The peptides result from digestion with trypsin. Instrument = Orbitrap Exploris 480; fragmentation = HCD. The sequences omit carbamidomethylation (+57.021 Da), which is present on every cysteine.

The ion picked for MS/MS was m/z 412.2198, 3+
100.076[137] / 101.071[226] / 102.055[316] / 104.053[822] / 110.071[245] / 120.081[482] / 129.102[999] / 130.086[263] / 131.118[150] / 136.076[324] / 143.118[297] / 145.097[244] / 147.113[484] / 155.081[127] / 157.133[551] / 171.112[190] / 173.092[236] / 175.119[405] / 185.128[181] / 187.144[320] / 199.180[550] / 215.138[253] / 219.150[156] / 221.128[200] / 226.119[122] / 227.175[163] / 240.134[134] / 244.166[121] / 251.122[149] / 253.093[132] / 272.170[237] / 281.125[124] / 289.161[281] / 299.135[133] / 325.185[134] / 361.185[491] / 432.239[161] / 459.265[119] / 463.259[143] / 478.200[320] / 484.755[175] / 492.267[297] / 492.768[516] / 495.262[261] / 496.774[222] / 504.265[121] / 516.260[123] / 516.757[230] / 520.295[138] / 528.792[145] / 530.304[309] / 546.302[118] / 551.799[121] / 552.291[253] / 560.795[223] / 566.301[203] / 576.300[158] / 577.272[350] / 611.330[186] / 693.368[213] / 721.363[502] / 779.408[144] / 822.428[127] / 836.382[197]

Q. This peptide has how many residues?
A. It has 11 residues.

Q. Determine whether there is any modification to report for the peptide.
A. Nope.

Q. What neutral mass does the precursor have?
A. 1233.638 Da, calculated as (m/z − 1.00728) × 3.

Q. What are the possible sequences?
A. ATIIDPENHPK - 99%

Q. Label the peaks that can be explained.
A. {"102.055": "imm(E)", "110.071": "imm(H)", "129.102": "y1-H2O", "130.086": "y1-NH3", "145.097": "a2", "147.113": "y1", "155.081": "b2-H2O", "173.092": "b2", "244.166": "y2", "361.185": "y6++", "478.200": "int(PENH)", "495.262": "y4", "611.330": "b6", "721.363": "y6", "836.382": "y7"}

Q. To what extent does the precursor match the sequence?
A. The mass error is +1.8 ppm, as the calculated m/z is 412.2191.

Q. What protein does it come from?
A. Phosphate acetyltransferase (HMPREF2531_04486, A0A139KUF8, Bacteroides intestinalis), residues 68 to 78 (not unique: other genes encoding it, 1).

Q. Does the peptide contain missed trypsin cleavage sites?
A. None.

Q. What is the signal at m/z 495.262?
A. At m/z 495.262: y4, corresponding to the last 4 residues (NHPK), charge 1+.